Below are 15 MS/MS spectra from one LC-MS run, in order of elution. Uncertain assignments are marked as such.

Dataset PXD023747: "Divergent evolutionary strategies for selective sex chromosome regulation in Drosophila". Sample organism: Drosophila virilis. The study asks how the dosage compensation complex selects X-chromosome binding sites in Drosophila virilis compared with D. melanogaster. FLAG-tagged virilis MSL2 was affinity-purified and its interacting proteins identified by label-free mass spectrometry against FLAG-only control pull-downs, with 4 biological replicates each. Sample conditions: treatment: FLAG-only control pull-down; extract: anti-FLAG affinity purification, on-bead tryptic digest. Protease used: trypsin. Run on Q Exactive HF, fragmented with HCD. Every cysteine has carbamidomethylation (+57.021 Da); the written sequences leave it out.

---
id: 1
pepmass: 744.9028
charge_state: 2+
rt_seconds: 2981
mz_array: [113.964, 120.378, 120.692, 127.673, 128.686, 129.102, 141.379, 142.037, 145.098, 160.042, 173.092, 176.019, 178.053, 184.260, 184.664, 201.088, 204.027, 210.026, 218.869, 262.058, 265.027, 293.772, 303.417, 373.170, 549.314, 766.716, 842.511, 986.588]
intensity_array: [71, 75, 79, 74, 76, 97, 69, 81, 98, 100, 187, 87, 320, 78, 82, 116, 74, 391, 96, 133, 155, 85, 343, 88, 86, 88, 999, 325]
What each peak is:
mz,ion
986.588,y9
173.092,b2 +TA
373.170,b4 +AE
129.102,y1-18
549.314,y10-18(2+)
145.098,a2
Hits: {"TAAEEPKLDLATTK picked at isotope +1": "60%", "another sequence or form": "40%"}

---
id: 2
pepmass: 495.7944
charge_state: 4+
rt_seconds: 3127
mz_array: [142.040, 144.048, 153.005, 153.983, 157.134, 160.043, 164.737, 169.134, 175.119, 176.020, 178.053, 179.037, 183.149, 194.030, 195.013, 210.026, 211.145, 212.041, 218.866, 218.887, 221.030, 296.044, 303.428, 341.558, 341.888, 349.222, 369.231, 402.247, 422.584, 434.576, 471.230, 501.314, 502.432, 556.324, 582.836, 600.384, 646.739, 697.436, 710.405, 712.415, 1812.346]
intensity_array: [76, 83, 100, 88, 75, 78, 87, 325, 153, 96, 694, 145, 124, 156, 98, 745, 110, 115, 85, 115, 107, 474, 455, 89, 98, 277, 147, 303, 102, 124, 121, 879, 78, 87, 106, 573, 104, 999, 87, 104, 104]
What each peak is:
mz,ion
175.119,y1 +R
402.247,y3 +NL
501.314,y4 +V
600.384,y5 +V
697.436,y6 +P
349.222,y6(2+)
471.230,b4
712.415,b6 +IK
582.836,b10-17(2+)
Hits: {"ARDQIKKPLMTPVVNLR picked at isotope +1": "90%"}
PTMs: none
Calculated monoisotopic mass: 1978.1510 Da
Order not fixed by the main ion series: A1-Q4, I5-K6, K7-T11, N15-L16

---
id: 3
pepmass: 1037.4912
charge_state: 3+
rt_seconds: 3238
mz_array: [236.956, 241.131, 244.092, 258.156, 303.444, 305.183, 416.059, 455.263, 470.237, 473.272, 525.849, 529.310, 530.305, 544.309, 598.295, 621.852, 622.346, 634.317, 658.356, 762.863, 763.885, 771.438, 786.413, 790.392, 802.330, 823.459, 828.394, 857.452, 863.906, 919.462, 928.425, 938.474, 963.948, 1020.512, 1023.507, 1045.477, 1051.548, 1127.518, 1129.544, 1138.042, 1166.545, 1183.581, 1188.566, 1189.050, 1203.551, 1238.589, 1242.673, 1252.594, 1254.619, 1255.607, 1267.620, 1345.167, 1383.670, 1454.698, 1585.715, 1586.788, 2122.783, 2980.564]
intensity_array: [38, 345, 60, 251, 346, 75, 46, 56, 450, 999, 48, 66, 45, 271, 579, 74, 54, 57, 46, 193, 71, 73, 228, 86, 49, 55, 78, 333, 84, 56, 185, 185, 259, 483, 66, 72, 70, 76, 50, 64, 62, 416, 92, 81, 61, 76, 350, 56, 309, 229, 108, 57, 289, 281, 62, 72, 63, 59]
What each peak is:
mz,ion
305.183,y3 +ASK
473.272,y5 +PA
544.309,y6 +A
786.413,y8 +NQ
857.452,y9 +A
1020.512,y10 +Y
1183.581,y11 +Y
1254.619,y12 +A
1383.670,y13 +E
1454.698,y14 +A
1585.715,y15 +M
258.156,b2 +TR
470.237,b4 +PD
598.295,b5 +Q
938.474,b8 +PKD
1051.548,b9 +I
1267.620,b11 +TD
634.317,b11(2+)
762.863,b13(2+) +QE
828.394,b14(2+) +M
863.906,b15(2+) +A
928.425,b16(2+) +E
963.948,b17(2+) +A
1045.477,b18(2+) +Y
455.263,y5-18
1166.545,y11-17
241.131,b2-17
244.092,int(DQ)
Hits: {"TRPDQPKDITDQEMAEAYYANQAPAASK picked at isotope +1": "99%"}
PTMs: none
Calculated monoisotopic mass: 3108.4458 Da
Order not fixed by the main ion series: T1-R2, P3-D4, P6-D8, T10-D11, Q12-E13, N21-Q22, P24-A25, A26-K28

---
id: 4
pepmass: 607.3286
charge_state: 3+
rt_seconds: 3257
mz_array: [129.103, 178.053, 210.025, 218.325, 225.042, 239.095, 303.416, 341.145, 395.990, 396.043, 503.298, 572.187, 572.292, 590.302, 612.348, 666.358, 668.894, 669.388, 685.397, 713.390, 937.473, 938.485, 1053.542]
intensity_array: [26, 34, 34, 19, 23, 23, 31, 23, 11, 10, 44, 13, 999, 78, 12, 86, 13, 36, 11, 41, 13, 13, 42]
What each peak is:
mz,ion
503.298,y5
666.358,y6 +Y
937.473,y9 +GDV
612.348,b6
713.390,b7 +T
1053.542,b11
685.397,a7
Hits: {"TPARVSTPAGDVYSLAGR picked at isotope +2": "90%"}
PTMs: none
Calculated monoisotopic mass: 1816.9432 Da
Order not fixed by the main ion series: T1-S6, P8-A9, G10-D11, S14-R18

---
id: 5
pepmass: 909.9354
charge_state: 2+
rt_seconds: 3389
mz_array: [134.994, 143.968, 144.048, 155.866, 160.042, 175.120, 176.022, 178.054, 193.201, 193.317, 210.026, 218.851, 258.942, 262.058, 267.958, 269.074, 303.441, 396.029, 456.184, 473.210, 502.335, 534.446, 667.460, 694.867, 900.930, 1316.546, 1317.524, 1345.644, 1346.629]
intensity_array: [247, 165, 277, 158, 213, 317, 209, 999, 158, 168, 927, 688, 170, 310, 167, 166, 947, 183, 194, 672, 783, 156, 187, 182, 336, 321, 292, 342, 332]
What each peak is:
mz,ion
175.120,y1 +R
502.335,y4 +TLI
1345.644,y10
473.210,b4
456.184,b4-17
Hits: {"SRNDYIEYCDTLIR picked at isotope +1": "60%", "another sequence or form": "40%"}

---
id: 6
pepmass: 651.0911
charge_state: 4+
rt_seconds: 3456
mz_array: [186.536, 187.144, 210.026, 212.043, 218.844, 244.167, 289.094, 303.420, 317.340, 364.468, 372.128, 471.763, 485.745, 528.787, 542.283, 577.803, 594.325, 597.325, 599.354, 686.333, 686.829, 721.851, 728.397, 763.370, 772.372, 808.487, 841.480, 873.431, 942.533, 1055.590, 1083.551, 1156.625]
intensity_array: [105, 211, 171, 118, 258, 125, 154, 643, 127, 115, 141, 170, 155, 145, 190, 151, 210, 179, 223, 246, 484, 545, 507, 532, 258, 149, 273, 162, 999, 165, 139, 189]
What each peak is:
mz,ion
599.354,y5
728.397,y6 +E
841.480,y7 +L
942.533,y8 +T
471.763,y8(2+)
873.431,b7
485.745,b8(2+) +P
1083.551,b9 +I
542.283,b9(2+)
577.803,b10(2+) +A
686.333,b12(2+) +CG
721.851,b13(2+) +A
772.372,b14(2+) +T
763.370,b14-18(2+)
686.829,b12(2+) 13C
Hits: {"KLCERGEPIACGATITLEHLTTK picked at isotope +3": "99%"}
PTMs: only the fixed ones
Calculated monoisotopic mass: 2597.3305 Da
Order not fixed by the main ion series: K1-E7, C11-G12, H19-K23

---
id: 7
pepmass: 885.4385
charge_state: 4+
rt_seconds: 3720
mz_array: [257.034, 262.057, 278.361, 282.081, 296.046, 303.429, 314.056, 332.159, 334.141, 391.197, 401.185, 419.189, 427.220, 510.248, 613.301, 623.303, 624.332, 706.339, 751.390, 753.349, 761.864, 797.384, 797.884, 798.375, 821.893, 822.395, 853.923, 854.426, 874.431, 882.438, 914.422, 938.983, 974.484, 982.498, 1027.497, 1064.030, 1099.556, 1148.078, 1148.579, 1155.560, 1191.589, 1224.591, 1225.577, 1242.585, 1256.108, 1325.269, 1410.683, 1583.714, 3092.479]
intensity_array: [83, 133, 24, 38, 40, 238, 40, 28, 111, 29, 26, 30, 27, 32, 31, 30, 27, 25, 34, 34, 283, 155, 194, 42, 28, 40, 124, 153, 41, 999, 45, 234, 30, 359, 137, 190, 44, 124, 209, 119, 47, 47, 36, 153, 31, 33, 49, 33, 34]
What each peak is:
mz,ion
419.189,y9(3+)
761.864,y12(2+) +PVA
797.384,y13(2+) +A
853.923,y14(2+) +I
882.438,y15(2+) +G
938.983,y16(2+) +I
982.498,y17(2+) +S
1064.030,y18(2+) +Y
1099.556,y19(2+) +A
1148.078,y20(2+) +P
1191.589,y21(2+) +S
334.141,b3 +FAD
914.422,b8
1027.497,b9 +I
1155.560,b10 +Q
1242.585,b11 +S
1410.683,b13 +PA
753.349,y12-17(2+)
1224.591,b11-18
1225.577,b11-17
821.893,b15-18(2+)
332.159,int(PAY)
510.248,int(PQHF)
751.390,int(PQHFIQ)
797.884,y13(2+) 13C
822.395,b15-18(2+) 13C
854.426,y14(2+) 13C
1148.579,y20(2+) 13C
Hits: {"FADAPQHFIQSPAYSIGIAPVASYRENHYMR picked at isotope +2": "90%"}
PTMs: none
Calculated monoisotopic mass: 3535.7095 Da
Order not fixed by the main ion series: F1-D3, A4-F8, P20-A22, S23-R31

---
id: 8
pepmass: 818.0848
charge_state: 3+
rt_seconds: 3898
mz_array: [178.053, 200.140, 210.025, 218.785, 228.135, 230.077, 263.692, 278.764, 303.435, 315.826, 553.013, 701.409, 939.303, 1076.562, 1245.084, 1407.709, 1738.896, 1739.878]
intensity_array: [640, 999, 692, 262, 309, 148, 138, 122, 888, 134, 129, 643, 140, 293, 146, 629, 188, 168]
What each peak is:
mz,ion
701.409,y6
1076.562,y9 +PYD
1407.709,y12 +PYA
1738.896,y15 +PYA
228.135,b2 +NI
200.140,a2
Hits: {"NILSPSTPYAPYAPYDPLRMGK picked at isotope +1": "60%", "another sequence or form": "40%"}

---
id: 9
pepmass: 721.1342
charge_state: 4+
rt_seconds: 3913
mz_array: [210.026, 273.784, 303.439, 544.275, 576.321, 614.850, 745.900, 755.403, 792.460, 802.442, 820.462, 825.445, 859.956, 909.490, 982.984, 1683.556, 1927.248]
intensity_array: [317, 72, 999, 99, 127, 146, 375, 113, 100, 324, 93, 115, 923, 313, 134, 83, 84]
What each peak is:
mz,ion
614.850,y11(2+)
745.900,y13(2+) +FD
802.442,y14(2+) +L
859.956,y15(2+) +D
909.490,y16(2+) +V
Hits: {"IAHGKVDVNEVDLFDAFRVATTIHGR picked at isotope +1": "90%"}
PTMs: none
Calculated monoisotopic mass: 2879.5042 Da
Order not fixed by the main ion series: I1-E10, F14-D15, A16-R26

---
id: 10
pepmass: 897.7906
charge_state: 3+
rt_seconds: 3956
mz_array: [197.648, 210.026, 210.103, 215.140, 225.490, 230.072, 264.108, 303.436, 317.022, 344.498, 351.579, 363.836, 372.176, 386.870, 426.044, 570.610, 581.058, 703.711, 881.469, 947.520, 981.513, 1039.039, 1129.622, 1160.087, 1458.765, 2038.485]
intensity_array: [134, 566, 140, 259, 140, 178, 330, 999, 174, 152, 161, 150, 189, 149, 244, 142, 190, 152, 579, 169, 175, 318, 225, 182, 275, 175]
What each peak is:
mz,ion
1129.622,y9
1458.765,y12 +TDI
881.469,y15(2+) +FGV
981.513,y17(2+) +EA
1039.039,y18(2+) +D
1160.087,y20(2+) +EL
372.176,b3 +ELE
215.140,a2
Hits: {"ELEELDEAFGVTDIIEQEKQKAR picked at isotope +1": "90%"}
PTMs: none
Calculated monoisotopic mass: 2689.3447 Da
Order not fixed by the main ion series: E1-E3, E4-L5, E7-A8, F9-V11, T12-I14, I15-R23

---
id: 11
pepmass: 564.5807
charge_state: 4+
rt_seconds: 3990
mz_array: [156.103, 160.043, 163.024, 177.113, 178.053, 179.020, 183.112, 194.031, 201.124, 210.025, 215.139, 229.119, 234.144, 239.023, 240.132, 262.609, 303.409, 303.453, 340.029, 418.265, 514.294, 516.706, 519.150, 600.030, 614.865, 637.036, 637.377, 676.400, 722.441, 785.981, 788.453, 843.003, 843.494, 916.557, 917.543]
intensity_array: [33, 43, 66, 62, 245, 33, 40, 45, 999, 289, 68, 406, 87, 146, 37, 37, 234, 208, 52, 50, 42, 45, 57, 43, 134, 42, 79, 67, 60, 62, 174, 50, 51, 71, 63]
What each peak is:
mz,ion
234.144,y2 +SK
418.265,y4 +LA
788.453,y7 +LQE
916.557,y8 +K
614.865,y11(2+) +ALQ
785.981,y14(2+) +KTL
843.003,y15(2+) +N
600.030,y16(3+) +I
229.119,b2 +DL
514.294,y9-17(2+)
201.124,a2
215.139,int(TL)
Hits: {"DLVEINKTLALQKLQELASK picked at isotope +1": "80%", "DLVEIN(deam)KTLALQKLQELASK": "5%"}
Either deamidation, or the instrument picked a heavier isotope.

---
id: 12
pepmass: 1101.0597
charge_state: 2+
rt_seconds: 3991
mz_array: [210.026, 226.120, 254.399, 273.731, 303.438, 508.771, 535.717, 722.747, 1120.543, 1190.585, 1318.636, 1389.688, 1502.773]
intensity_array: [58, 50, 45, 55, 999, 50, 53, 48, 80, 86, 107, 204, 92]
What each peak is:
mz,ion
1190.585,y10
1318.636,y11 +Q
1389.688,y12 +A
1502.773,y13 +L
Hits: {"GNSTPQLLAQAVQEESCVIR picked at isotope +1": "60%", "another sequence or form": "40%"}

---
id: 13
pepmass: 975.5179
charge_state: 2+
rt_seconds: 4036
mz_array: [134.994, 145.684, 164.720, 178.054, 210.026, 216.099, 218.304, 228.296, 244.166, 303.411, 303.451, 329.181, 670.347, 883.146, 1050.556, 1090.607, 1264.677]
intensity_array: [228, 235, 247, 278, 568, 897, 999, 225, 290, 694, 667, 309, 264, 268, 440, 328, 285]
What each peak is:
mz,ion
244.166,y2 +PK
1050.556,y9
1264.677,y11 +TI
216.099,b2 +NT
329.181,b3 +L
Hits: {"NTLLDGATIAEQLYTTPK picked at isotope +1": "90%"}
PTMs: none
Calculated monoisotopic mass: 1948.0153 Da
Order not fixed by the main ion series: N1-T2, L4-A7, T8-I9, A10-T16, P17-K18

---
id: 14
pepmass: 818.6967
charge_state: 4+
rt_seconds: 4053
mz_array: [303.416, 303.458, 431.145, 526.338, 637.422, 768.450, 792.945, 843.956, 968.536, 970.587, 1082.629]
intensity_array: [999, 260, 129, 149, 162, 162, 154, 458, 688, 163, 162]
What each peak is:
mz,ion
637.422,y5
768.450,y6 +M
968.536,y8 +EA
843.956,b14(2+)
Hits: {"LLREEKTVLEDQMTTATTQIEAMHIVLR picked at isotope +2": "55%", "another sequence or form": "45%"}

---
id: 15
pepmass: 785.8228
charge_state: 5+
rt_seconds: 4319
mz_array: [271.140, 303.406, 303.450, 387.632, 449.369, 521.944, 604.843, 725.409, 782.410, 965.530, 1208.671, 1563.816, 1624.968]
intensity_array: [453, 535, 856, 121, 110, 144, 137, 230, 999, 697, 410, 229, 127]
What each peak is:
mz,ion
1208.671,y10
604.843,y10(2+)
1563.816,y13 +PEE
782.410,y13(2+)
521.944,y13(3+)
965.530,y17(2+)
271.140,b3 +GNV
Hits: {"GNVLEIVPSMEAVVELTNVPAVVPEEPPEDKNKPKR picked at isotope +1": "55%", "another sequence or form": "45%"}